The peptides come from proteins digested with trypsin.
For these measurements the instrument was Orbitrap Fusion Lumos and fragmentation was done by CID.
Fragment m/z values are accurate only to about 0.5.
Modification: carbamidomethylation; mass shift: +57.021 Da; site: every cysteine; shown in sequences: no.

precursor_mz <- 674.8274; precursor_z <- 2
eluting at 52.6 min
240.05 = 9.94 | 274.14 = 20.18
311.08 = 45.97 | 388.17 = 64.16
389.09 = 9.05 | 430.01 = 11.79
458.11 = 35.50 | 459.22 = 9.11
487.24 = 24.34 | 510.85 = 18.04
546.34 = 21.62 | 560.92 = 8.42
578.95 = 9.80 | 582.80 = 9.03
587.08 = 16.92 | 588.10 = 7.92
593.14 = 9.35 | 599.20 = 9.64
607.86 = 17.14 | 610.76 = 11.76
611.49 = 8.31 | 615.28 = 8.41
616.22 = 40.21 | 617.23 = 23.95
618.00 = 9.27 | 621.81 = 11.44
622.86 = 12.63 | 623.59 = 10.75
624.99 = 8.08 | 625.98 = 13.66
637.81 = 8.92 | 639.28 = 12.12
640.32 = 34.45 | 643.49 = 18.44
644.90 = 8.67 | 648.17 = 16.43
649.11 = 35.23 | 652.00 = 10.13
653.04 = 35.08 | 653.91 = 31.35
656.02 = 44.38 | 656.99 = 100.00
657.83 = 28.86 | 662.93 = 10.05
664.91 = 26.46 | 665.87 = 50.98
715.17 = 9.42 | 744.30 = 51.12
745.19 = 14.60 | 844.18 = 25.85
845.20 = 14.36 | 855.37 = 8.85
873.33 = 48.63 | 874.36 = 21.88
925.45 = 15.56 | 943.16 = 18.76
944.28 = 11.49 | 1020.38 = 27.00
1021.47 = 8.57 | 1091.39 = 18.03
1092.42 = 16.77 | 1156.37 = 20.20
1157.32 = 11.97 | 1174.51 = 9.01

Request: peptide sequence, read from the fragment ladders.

The precursor ion (m/z 674.8274, charge 2+) has a neutral mass of 1347.640 Da.

y ladder, starting at 19.018 for water plus a proton, read from the C-terminus:
y2 274.14: +255.12 = a gap consistent with R + V
y3 388.17: +114.03 = N
y4 487.24: +99.07 = V
y5 616.22: +128.98 = E
y6 744.30: +128.08 = K/Q
y7 873.33: +129.03 = E
y8 1020.38: +147.05 = F
y9 1091.39: +71.01 = A
Last y -> MH+ (whole peptide): 257.26 = a gap consistent with A + W, or C(+57.02) + P, or E + K/Q, or R + T

Together the steps give <gap 257.26>AFE(K/Q)EVN<gap 255.12>, with each open stretch written as its mass.

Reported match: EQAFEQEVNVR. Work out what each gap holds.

The gap of 257.26 is EQ, calculated 257.101.
The gap of 255.12 is VR, calculated 255.170.
The whole peptide comes to 1347.642 Da, against 1347.640 measured.

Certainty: near certain
Explained peaks: 240.05 b2-H2O, 274.14 y2, 311.08 b3-H2O, 388.17 y3, 389.09 y3 iso1, 458.11 b4-H2O, 459.22 b4-H2O iso1, 487.24 y4, 510.85 y8++, 546.34 y9++, 587.08 b5-H2O, 599.20 y5-NH3, 616.22 y5, 665.87 precursor-H2O++, 715.17 b6-H2O, 744.30 y6, 745.19 y6 iso1, 844.18 b7-H2O, 855.37 y7-H2O, 873.33 y7, 874.36 y7 iso1, 1020.38 y8, 1021.47 y8 iso1, 1091.39 y9, 1156.37 b10-H2O, 1157.32 b10-H2O iso1, 1174.51 b10